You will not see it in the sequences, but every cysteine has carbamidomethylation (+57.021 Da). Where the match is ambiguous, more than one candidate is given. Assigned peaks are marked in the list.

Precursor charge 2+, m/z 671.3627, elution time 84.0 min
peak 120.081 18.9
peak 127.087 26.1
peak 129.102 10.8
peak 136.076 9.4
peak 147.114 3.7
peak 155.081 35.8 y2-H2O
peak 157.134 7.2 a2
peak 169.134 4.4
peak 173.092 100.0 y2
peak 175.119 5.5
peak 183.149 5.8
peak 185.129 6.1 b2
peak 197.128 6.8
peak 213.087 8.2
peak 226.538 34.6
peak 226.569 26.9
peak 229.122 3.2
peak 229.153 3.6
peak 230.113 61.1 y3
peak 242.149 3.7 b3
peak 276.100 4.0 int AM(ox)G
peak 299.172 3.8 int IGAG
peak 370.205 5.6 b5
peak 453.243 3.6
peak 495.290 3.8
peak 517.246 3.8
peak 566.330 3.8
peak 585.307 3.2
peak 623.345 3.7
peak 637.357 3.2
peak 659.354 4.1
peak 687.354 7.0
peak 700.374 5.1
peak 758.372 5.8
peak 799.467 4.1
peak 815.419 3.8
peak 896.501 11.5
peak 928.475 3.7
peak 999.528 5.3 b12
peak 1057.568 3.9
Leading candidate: AIGAGLAM(ox)GIGAIGPG - likely, 65%; else AIGAGLAM(ox)GLGAIGPG - long shot, 35%
Leucine and isoleucine cannot be told apart here.
Measured neutral mass: 1340.711 Da

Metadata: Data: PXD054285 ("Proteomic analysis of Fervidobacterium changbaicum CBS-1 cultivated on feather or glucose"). Biological source: Fervidobacterium changbaicum. Sample conditions: strain: CBS-1; genome: CP026721. Digested with trypsin. MS used: Orbitrap Exploris 480.